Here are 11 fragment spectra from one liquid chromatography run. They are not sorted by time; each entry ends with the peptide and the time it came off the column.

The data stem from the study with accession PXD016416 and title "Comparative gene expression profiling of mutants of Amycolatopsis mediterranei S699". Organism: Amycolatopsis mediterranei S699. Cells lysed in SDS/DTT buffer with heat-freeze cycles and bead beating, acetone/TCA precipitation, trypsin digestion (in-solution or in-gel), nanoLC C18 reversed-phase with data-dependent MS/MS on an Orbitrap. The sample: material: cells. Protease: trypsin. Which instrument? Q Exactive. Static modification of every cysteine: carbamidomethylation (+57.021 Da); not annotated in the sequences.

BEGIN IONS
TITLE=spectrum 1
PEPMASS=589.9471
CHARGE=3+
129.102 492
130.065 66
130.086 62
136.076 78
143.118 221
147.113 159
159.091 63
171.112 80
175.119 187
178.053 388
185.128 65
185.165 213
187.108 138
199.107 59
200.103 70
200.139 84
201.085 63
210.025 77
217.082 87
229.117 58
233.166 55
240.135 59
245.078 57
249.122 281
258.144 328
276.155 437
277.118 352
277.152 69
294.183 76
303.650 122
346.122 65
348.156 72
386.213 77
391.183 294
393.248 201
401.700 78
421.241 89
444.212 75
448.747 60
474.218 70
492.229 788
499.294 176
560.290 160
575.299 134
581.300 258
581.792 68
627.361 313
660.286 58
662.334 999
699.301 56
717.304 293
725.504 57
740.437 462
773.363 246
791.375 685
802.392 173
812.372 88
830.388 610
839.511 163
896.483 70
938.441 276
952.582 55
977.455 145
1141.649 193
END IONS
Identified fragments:
ion	m/z
y1+	147.113
y2+	276.155
y3+	391.183
y4+	492.229
y6+	662.334
y7+	791.375
y8+	938.441
b2+	200.139
b4+	444.212
b6+	660.286
b7+	717.304
b8+	830.388
b9+	977.455
y1-H2O+	129.102
y1-NH3+	130.086
y2-H2O+	258.144
y4-H2O+	474.218
y7-H2O+	773.363
b8-H2O+	812.372
a8+	802.392
GL-CO internal	143.118
GL internal	171.112
EA internal	201.085
ES internal	217.082
DE internal	245.078
FE-CO internal	249.122
FE internal	277.118
ESE internal	346.122
FEA internal	348.156
Peptide candidates:
* AKDESEGLFEAVTDEK | 0.99
Retention time: 40.9 min

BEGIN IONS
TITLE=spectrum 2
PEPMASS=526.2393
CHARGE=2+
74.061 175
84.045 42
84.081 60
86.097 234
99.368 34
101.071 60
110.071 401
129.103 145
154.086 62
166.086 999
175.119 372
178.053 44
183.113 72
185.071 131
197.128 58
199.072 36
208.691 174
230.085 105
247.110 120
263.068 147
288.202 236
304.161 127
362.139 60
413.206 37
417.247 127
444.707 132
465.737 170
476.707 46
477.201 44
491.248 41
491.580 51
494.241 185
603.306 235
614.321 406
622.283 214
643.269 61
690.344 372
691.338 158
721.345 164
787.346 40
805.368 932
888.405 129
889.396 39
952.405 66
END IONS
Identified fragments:
ion	m/z
y1+	175.119
y2+	304.161
y3+	417.247
y5+	603.306
y6+	690.344
y7+	805.368
y8+	952.405
y8++	476.707
b2+	247.110
b3+	362.139
y7-H2O+	787.346
y8-CH4SO+	888.405
y8-CH4SO++	444.707
b2-CH4SO+	183.113
precursor-CH4SO++	494.241
Imm-E-H2O	84.045
Imm-L/I	86.097
Peptide candidates:
* VM(+15.99)DSGELER | 0.99
Retention time: 24.8 min

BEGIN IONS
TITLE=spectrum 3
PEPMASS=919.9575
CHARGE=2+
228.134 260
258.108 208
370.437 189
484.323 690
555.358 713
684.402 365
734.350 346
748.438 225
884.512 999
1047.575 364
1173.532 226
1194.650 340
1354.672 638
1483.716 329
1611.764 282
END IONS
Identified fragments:
ion	m/z
y4+	484.323
y5+	555.358
y6+	684.402
y8+	884.512
y9+	1047.575
y10+	1194.650
y11+	1354.672
y12+	1483.716
y13+	1611.764
b2+	228.134
QE internal	258.108
Peptide candidates:
* VQQECFYSLEAPVLR | 0.99
Retention time: 48.2 min

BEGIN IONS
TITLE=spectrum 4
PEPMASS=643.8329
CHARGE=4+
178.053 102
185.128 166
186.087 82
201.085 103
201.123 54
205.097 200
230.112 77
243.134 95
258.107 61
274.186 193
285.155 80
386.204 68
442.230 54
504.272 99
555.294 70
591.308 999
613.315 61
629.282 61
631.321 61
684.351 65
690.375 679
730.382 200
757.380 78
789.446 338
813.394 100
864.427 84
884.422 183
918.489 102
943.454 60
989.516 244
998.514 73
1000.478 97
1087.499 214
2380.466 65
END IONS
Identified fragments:
ion	m/z
y2+	274.186
y4+	504.272
y5+	591.308
y6+	690.375
y7+	789.446
y8+	918.489
y9+	989.516
b2+	185.128
b4+	442.230
b6+	684.351
b7+	813.394
b8+	884.422
y3-NH3+	386.204
y19-H2O++	1000.478
QG internal	186.087
EA internal	201.085
EQ-CO internal	230.112
IE internal	243.134
EQ internal	258.107
Peptide candidates:
* AIEQLEEALTTAQGQAEVVSTEVR | 0.99
Retention time: 60.6 min

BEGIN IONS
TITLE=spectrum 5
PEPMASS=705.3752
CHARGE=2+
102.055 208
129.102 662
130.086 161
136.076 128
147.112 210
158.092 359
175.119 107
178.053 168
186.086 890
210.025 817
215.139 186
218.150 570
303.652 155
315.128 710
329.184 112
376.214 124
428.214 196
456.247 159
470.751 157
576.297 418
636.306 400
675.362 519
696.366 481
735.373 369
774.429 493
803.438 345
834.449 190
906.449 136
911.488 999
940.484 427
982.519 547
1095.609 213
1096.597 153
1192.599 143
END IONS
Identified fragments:
ion	m/z
y1+	147.112
y2+	218.150
y5+	576.297
y6+	675.362
y7+	774.429
y8+	911.488
y8++	456.247
y9+	982.519
y10+	1095.609
b2+	186.086
b3+	315.128
b4+	428.214
b6+	636.306
b7+	735.373
b8+	834.449
b11+	1192.599
y1-H2O+	129.102
y1-NH3+	130.086
y3-H2O+	329.184
a2+	158.092
precursor-H2O++	696.366
Imm-E	102.055
Peptide candidates:
* NAELAHVVTQEAK | 0.99
Retention time: 39.8 min

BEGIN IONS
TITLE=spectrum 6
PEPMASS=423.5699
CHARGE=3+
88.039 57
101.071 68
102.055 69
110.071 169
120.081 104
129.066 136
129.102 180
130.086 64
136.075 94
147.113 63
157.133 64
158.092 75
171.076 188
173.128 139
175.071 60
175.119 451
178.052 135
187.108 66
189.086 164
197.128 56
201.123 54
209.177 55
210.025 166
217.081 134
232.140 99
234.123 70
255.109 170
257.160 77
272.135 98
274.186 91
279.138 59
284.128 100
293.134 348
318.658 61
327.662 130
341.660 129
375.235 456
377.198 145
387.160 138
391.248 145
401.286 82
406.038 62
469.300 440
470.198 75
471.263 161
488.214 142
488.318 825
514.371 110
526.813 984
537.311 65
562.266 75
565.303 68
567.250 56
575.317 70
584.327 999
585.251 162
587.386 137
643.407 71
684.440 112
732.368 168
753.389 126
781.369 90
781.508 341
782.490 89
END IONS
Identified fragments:
ion	m/z
y1+	175.119
y2+	274.186
y3+	375.235
y4+	488.318
y5+	587.386
y6+	684.440
y7++	391.248
y8++	469.300
y9++	526.813
y10++	584.327
b2+	217.081
b4+	488.214
b5++	293.134
b6++	341.660
y1-NH3+	158.092
y2-NH3+	257.160
y10-H2O++	575.317
b4-H2O+	470.198
b5-H2O+	567.250
b5-H2O++	284.128
a2+	189.086
TV-CO internal	173.128
PV internal	197.128
TV internal	201.123
DR internal	272.135
DDR internal	387.160
Imm-D	88.039
Peptide candidates:
* TDDRPPVLTVR | 0.99
Retention time: 40.6 min

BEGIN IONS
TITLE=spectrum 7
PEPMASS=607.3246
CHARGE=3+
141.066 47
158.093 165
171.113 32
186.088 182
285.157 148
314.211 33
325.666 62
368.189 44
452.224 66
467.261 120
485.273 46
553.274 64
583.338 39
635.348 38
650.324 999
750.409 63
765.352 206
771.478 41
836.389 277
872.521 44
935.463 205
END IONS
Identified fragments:
ion	m/z
y4+	452.224
y5+	553.274
y6+	650.324
y6++	325.666
y7+	765.352
y8+	836.389
y9+	935.463
b2+	186.088
b3+	285.157
b5+	485.273
b4-H2O+	368.189
b5-H2O+	467.261
a2+	158.093
AV internal	171.113
Peptide candidates:
* NAVTVLTSVVADPTGYGR | 0.99
Retention time: 52.0 min

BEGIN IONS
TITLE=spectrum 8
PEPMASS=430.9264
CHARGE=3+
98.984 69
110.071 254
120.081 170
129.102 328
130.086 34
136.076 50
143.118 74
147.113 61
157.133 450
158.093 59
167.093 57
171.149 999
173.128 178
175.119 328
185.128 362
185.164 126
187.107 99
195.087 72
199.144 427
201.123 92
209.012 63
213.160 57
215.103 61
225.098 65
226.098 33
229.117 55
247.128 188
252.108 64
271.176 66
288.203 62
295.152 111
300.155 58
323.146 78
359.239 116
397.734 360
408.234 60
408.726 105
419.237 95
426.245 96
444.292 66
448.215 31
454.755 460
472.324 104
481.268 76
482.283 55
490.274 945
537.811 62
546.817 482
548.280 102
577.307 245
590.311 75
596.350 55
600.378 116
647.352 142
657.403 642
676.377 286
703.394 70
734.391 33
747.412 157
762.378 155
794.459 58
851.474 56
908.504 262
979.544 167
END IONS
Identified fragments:
ion	m/z
y1+	175.119
y2+	288.203
y3+	359.239
y4+	472.324
y5+	600.378
y6+	657.403
y7+	794.459
y7++	397.734
y8++	426.245
y9+	908.504
y9++	454.755
y10+	979.544
y10++	490.274
y11++	546.817
y12++	596.350
b2+	199.144
y1-NH3+	158.093
y2-NH3+	271.176
a2+	171.149
IA-CO internal	157.133
GH-CO internal	167.093
IA internal	185.128
VI-CO internal	185.164
GH internal	195.087
VI internal	213.160
GGH internal	252.108
HGQ internal	323.146
Imm-H	110.071
Peptide candidates:
* VVIAGGHGQIALR | 0.99
Retention time: 43.5 min

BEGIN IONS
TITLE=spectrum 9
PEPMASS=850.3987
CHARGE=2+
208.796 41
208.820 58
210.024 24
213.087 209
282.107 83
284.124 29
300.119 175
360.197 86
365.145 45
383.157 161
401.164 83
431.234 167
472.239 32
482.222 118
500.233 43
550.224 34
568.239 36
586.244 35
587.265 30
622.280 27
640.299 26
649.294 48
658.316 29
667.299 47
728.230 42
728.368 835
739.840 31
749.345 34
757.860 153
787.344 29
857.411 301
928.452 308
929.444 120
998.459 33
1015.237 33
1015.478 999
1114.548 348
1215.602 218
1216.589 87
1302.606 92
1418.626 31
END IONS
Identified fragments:
ion	m/z
y4+	360.197
y5+	431.234
y8+	728.368
y9+	857.411
y10+	928.452
y11+	1015.478
y12+	1114.548
y13+	1215.602
y14+	1302.606
y16++	757.860
b7+	586.244
y11-NH3+	998.459
y16-NH3++	749.345
b7-H2O+	568.239
b8-H2O+	667.299
PD internal	213.087
PDS-H2O internal	282.107
APD internal	284.124
PDS internal	300.119
PDST internal	401.164
PDSTV internal	500.233
PDSTVS internal	587.265
Peptide candidates:
* GGAPDSTVSAEPAEAGAGR | 0.99
Retention time: 28.9 min

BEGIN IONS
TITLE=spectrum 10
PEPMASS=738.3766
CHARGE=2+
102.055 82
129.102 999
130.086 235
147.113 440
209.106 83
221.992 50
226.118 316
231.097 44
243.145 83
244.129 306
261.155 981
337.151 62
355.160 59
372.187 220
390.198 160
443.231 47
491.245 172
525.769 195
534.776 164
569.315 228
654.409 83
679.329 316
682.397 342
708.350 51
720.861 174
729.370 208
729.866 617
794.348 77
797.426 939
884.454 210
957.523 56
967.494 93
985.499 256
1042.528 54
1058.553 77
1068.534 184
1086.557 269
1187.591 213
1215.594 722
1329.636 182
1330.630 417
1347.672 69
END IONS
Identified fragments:
ion	m/z
y1+	147.113
y2+	261.155
y3+	390.198
y4+	491.245
y6+	679.329
y7+	794.348
b5+	569.315
b6+	682.397
b7+	797.426
b8+	884.454
b9+	985.499
b10+	1086.557
b11+	1215.594
b12+	1329.636
y1-H2O+	129.102
y1-NH3+	130.086
y2-H2O+	243.145
y2-NH3+	244.129
y3-H2O+	372.187
b9-H2O+	967.494
b10-H2O+	1068.534
b10-H2O++	534.776
a10+	1058.553
a11+	1187.591
precursor-H2O++	729.370
precursor-NH3++	729.866
TE internal	231.097
Imm-E	102.055
Peptide candidates:
* RVQNALDSTTENK | 0.99
Retention time: 24.8 min

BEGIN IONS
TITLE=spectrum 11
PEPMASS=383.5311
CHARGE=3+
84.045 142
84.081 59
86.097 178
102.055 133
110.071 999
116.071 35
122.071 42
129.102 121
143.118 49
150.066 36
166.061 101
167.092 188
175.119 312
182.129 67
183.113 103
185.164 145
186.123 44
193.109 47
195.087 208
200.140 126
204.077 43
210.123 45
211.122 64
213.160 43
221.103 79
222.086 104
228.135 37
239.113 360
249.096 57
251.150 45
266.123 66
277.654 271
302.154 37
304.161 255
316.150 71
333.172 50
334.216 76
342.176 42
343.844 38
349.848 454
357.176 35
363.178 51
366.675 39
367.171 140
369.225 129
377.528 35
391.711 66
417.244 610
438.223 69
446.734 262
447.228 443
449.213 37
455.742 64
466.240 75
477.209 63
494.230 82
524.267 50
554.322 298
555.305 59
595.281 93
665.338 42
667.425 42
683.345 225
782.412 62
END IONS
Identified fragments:
ion	m/z
y1+	175.119
y2+	304.161
y3+	417.244
y4++	277.654
y5+	683.345
y5++	342.176
y6+	782.412
y6++	391.711
y7++	455.742
y8++	524.267
y8+++	349.848
b2+	239.113
b3+	367.171
b4+	466.240
b5+	595.281
b6++	366.675
y5-H2O+	665.338
y5-H2O++	333.172
y7-H2O++	446.734
y7-NH3++	447.228
b2-H2O+	221.103
b4-NH3+	449.213
a2+	211.122
precursor-H2O+++	377.528
QV-CO internal	200.140
QV internal	228.135
HL internal	251.150
HQ internal	266.123
QVE internal	357.176
Imm-E-H2O	84.045
Imm-L/I	86.097
Imm-E	102.055
Imm-H	110.071
Peptide candidates:
* THQVEHLER | 0.99
Retention time: 29.6 min